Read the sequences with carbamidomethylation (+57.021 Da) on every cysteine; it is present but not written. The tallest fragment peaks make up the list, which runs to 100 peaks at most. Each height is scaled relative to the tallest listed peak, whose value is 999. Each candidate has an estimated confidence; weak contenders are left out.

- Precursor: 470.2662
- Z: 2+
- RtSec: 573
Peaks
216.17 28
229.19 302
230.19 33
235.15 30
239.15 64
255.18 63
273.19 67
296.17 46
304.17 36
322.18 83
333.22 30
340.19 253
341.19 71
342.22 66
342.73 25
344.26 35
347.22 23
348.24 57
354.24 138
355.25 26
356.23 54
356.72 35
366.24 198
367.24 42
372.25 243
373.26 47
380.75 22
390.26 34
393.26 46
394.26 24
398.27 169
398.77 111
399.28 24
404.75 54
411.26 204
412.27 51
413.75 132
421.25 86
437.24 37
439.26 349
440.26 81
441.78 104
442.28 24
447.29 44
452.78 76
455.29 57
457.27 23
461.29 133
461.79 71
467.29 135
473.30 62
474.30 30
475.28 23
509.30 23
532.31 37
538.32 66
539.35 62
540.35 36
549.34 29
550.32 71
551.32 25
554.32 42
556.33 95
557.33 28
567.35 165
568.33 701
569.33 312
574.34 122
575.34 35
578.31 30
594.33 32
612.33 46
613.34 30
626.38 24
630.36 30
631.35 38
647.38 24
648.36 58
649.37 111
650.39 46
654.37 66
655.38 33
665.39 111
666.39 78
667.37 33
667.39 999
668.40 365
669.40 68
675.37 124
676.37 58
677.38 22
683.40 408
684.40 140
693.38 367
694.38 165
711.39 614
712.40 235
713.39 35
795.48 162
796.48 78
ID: GSKVTTHPL [0.99]
Mods: none; Elemental formula: C41H70N12O13; Theoretical neutral mass: 938.5185 Da; Measured neutral mass: 938.518 Da
Ions assigned: 229.19: y(2), 255.18: b(3)-H2O, 273.19: b(3), 348.24: y(3)-H2O, 354.24: b(4)-H2O, 366.24: y(3), 367.24: y(3) iso1, 372.25: b(4), 373.26: b(4) iso1, 398.27: y(7)^2, 441.78: y(8)^2, 455.29: b(5)-H2O, 461.29: parent-H2O^2, 467.29: y(4), 473.30: b(5), 550.32: y(5)-H2O, 551.32: y(5)-H2O iso1, 556.33: b(6)-H2O, 568.33: y(5), 569.33: y(5) iso1, 574.34: b(6), 575.34: b(6) iso1, 649.37: y(6)-H2O, 650.39: y(6)-H2O iso1, 667.39: y(6), 668.40: y(6) iso1, 693.38: b(7)-H2O, 711.39: b(7), 712.40: b(7) iso1, 795.48: y(7), 796.48: y(7) iso1

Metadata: The sample derives from Homo sapiens. The sample: material: neural retina; clinical group: healthy (no visual impairment). Digestion of the proteins employed chymotrypsin. The instrument was timsTOF Pro 2. Expect fragment mass errors of up to 0.5 m/z.